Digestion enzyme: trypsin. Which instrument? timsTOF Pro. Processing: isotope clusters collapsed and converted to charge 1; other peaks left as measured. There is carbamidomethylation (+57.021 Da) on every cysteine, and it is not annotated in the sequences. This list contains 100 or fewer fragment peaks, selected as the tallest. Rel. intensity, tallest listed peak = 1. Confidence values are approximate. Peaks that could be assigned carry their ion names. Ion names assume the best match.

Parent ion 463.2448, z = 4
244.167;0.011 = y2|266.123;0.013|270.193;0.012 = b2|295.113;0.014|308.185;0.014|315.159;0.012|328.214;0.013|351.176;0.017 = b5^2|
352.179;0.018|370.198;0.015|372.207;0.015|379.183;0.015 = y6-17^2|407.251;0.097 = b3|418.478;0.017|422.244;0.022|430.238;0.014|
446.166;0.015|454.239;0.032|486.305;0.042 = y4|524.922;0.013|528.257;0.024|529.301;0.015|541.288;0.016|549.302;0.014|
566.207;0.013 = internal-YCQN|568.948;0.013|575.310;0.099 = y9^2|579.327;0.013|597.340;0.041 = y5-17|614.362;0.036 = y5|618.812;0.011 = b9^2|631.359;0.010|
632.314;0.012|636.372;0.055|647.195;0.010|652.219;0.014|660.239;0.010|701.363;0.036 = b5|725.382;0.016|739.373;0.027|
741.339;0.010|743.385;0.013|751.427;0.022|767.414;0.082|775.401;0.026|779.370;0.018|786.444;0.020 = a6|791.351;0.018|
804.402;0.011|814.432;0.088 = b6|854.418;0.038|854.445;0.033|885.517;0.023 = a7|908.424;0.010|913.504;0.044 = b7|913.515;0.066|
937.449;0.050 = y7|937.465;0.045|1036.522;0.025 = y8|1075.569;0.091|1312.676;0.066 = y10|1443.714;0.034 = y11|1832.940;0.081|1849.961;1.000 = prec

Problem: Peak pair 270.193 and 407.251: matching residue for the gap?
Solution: Gap of 137.058 observed, consistent with residue mass 137.059 for histidine (H).

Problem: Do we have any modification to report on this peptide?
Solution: No reportable modification.

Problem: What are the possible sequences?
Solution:
1) RLHMYIVYCQNKPK - confident